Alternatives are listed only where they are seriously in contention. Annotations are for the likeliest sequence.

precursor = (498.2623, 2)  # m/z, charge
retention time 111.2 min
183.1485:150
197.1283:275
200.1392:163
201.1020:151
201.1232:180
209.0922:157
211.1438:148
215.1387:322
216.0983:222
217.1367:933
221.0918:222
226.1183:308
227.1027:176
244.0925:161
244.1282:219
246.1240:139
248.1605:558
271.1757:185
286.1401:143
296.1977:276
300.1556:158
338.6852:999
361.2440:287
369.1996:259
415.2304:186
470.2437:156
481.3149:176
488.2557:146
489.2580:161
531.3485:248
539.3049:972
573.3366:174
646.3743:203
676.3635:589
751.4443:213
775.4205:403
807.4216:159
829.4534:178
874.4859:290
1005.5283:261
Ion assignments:
  369.20 y3 +HGR
  539.30 y5 +GI
  676.36 y6 +H
  338.69 y6^2+
  221.09 b2 +YG
  489.26 prec-H2O^2+
Peptide: YGVHGIHGR (98%)
Elemental formula: C44H66N16O11
Monoisotopic mass: 994.5097 Da
Error: +0.4 ppm
Cleavages seen: 4 of 8
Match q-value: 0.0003
Source protein: Alpha oxoglutarate ferredoxin oxidoreductase, beta subunit (CT0162, Q8KG08)
Measured neutral mass: 994.510 Da
Peptide ends: one end was not made by the enzyme
Order taken from the database: Y1-G2, G5-I6, H7-R9

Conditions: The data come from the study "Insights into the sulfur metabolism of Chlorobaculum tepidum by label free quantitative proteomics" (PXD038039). Taxon: Chlorobaculum tepidum TLS. The sample: material: whole cell lysate; time: 40 hours post incubation. The digestion used trypsin. Note that fragmentation was by HCD.